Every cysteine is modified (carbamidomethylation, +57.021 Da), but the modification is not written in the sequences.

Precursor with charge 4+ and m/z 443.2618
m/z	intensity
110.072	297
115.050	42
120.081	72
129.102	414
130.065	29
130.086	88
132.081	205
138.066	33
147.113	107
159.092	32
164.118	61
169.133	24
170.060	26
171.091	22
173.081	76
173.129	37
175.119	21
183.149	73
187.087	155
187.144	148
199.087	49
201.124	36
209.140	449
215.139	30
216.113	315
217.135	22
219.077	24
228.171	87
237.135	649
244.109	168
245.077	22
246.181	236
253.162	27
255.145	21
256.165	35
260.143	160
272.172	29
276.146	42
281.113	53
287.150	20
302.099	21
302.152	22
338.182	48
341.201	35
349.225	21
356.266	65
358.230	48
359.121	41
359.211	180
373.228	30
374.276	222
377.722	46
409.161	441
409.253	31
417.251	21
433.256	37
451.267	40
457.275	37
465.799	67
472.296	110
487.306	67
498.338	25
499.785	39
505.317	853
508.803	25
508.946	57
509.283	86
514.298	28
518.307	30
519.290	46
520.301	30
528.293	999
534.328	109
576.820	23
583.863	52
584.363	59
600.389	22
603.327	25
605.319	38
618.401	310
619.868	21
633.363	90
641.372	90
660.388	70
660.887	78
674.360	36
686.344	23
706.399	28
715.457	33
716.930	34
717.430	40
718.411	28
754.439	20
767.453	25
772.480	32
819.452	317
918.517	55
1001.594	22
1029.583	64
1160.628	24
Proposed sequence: HVTLFRPFGPLMKVK - firm
Elemental formula: C85H136N22O17S; Intensity explained: 65%; Cleavages seen: 11 of 14; Protein's organism: Homo sapiens; Order not fixed by the main ion series: H1-V2, F5-R6, P7-F8
Matched peaks: {"110.072": "immonium H", "120.081": "immonium F", "129.102": "y1-H2O+", "130.086": "y1-NH3+", "147.113": "y1+", "173.129": "VT-CO internal", "187.144": "TL-CO internal", "201.124": "VT internal", "209.140": "a2+", "215.139": "TL internal", "217.135": "b4-H2O++", "228.171": "y2-H2O+", "237.135": "b2+", "246.181": "y2+", "253.162": "y4++", "260.143": "MK internal", "302.152": "PFG internal", "338.182": "b3+", "356.266": "y3-H2O+", "358.230": "y6++", "359.211": "MKV internal", "373.228": "LMK internal", "374.276": "y3+", "377.722": "b6++", "433.256": "b4-H2O+", "451.267": "b4+", "472.296": "LMKV internal", "487.306": "y4-H2O+", "499.785": "b8++", "505.317": "y4+", "508.803": "y9++", "518.307": "TLFR internal", "519.290": "b9-H2O++", "528.293": "b9++", "576.820": "b10++", "618.401": "y5+", "633.363": "b11++", "660.388": "y11++", "660.887": "y11++ isotope", "715.457": "y6+", "716.930": "y12++", "717.430": "y12++ isotope", "754.439": "b6+", "767.453": "y13++", "772.480": "y7+"}

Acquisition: Source species: Homo sapiens. The digesting enzyme was trypsin. Fragmentation was done with HCD.